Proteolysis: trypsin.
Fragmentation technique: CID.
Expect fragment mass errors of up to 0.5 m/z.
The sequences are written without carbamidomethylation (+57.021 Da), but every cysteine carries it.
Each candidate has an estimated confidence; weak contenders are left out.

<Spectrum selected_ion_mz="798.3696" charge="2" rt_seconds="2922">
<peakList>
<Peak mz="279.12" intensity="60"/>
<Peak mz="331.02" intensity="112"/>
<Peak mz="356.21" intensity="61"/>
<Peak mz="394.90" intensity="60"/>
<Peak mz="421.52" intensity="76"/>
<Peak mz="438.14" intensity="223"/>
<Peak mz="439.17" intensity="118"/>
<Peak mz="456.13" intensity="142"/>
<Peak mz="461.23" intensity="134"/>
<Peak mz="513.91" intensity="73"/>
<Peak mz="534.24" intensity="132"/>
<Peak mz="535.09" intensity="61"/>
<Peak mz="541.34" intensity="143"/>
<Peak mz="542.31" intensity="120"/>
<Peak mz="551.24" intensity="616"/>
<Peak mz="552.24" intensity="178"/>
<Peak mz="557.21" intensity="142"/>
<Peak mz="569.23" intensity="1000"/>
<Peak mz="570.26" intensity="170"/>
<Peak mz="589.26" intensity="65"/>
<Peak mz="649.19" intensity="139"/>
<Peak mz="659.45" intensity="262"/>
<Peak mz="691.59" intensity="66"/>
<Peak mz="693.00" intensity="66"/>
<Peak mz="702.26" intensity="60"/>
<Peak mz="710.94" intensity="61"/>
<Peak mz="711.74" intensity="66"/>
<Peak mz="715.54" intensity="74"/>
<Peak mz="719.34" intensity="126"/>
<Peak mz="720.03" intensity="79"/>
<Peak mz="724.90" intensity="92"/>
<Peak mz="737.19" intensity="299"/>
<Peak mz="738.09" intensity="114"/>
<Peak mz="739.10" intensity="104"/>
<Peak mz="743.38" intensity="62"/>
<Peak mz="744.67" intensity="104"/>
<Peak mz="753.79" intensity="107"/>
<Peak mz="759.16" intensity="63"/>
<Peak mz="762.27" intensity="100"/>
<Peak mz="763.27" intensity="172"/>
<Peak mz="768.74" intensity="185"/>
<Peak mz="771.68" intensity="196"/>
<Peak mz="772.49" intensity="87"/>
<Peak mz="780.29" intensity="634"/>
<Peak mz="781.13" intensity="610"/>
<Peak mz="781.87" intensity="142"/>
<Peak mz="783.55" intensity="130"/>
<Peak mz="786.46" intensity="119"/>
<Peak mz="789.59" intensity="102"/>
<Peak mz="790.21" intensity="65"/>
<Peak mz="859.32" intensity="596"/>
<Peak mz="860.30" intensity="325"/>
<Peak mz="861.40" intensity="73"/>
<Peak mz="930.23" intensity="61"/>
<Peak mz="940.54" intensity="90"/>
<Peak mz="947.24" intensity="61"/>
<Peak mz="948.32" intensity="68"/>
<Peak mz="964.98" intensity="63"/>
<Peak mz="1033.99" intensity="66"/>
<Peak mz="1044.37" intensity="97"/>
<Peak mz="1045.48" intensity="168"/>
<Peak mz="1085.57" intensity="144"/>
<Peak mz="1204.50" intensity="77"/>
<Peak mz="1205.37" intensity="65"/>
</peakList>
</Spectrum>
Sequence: FMLCGGAPLSGDSQR [99%]
Mods: only the fixed ones
Elemental formula: C66H106N20O22S2
Bonds covered: 8 of 14
Observed mass: 1594.725 Da
Labelled peaks: {"y6": 649.19, "y7": 762.27, "y8": 859.32, "y9": 930.23, "y11": 1044.37, "y12": 1204.50, "y13(2+)": 659.45, "y14(2+)": 724.90, "b2": 279.12, "b7": 737.19, "b9": 947.24, "b4-H2O": 534.24, "b7-H2O": 719.34, "precursor-H2O(2+)": 789.59, "b4-H2O iso1": 535.09, "b7 iso1": 738.09, "y8 iso1": 860.30, "y12 iso1": 1205.37}